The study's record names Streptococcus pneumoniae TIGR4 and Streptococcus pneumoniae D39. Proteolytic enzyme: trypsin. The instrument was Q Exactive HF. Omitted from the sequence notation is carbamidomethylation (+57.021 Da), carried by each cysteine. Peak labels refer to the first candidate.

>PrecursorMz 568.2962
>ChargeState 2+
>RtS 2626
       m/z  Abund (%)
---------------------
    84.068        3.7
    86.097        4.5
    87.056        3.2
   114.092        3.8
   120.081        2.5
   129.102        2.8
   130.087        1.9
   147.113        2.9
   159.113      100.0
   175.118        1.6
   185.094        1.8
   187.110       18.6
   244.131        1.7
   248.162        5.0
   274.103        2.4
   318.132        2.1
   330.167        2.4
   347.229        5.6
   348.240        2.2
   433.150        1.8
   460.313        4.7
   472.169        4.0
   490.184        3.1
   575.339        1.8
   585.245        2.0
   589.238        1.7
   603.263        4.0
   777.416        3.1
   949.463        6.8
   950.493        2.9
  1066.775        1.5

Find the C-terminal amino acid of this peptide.
The residue is lysine (K).

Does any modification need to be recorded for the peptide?
No, none.

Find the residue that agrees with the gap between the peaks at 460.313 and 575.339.
That is a gap of 115.026, so it matches aspartate (D) (residue mass 115.027).

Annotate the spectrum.
147.113 (y1), 248.162 (y2), 347.229 (y3), 460.313 (y4), 575.339 (y5), 187.110 (b2), 244.131 (b3), 129.102 (y1-H2O), 130.087 (y1-NH3), 159.113 (a2), 274.103 (GDT internal), 318.132 (DTT internal), 330.167 (TDI internal), 86.097 (immonium L/I)

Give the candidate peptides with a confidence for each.
1. SVGDTTDIVTK [99%]

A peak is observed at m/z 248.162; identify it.
The ion observed at m/z 248.162 is y2. It represents the last 2 residues (TK), charge 1+.

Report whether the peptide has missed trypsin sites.
There are none.

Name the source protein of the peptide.
Histidine--tRNA ligase (hisS, Q04I50, Streptococcus pneumoniae), residues 53 to 63.

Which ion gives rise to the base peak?
Assignment for m/z 159.113: a2, i.e. the first 2 residues (SV), charge 1+, minus CO.